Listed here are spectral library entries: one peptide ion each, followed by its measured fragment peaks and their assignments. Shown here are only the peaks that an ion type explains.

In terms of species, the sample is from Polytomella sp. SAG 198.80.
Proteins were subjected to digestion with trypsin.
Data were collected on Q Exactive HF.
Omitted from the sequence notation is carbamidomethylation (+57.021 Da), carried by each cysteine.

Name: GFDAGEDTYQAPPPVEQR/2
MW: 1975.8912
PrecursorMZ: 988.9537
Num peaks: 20
303.177 24 y2
320.124 22 b3
373.135 11 internal-DAGE
432.222 14 y3
628.340 42 y5
708.371 28 y6-NH3
725.394 127 y6
775.292 21 b8-H2O
793.298 14 b8
805.422 74 y7-NH3
822.446 999 y7
876.464 13 y8-NH3
893.484 307 y8
938.351 15 b9-H2O
1004.519 83 y9-NH3
1021.544 174 y9
1184.605 181 y10
1285.649 138 y11
1400.679 170 y12
1586.743 76 y14
Confidence: 99%